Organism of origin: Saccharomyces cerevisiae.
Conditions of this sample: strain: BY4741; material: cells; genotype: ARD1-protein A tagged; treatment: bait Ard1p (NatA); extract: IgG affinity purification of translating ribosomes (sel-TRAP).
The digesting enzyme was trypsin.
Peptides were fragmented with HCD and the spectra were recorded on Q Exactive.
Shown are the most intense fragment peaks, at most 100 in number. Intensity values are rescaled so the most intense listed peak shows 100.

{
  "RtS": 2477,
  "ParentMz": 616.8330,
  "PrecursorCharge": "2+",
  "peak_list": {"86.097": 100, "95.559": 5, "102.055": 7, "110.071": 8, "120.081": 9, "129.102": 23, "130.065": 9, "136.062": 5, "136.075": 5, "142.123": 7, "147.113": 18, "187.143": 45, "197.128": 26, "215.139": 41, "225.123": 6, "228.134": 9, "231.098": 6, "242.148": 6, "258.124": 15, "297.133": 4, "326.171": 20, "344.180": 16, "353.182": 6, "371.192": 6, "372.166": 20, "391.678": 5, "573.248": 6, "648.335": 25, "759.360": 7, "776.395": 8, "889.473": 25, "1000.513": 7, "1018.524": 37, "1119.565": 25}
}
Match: ITELQLQEMK [99%]
Elemental formula: C53H93N13O18S | Calculated mass: 1231.6482 Da | Backbone bonds with an ion: 6 of 9 | Protein match: Membrane-anchored lipid-binding protein YSP2 (YSP2, Q06681)
Fragment annotation: 147.113: y1, 648.335: y5, 776.395: y6, 889.473: y7, 1018.524: y8, 1119.565: y9, 215.139: b2, 344.180: b3, 129.102: y1-H2O, 759.360: y6-NH3, 1000.513: y8-H2O, 197.128: b2-H2O, 326.171: b3-H2O, 187.143: a2, 231.098: int TE, 242.148: int LQ, 353.182: int ELQ-H2O, 371.192: int ELQ, 86.097: L/I immonium, 102.055: E immonium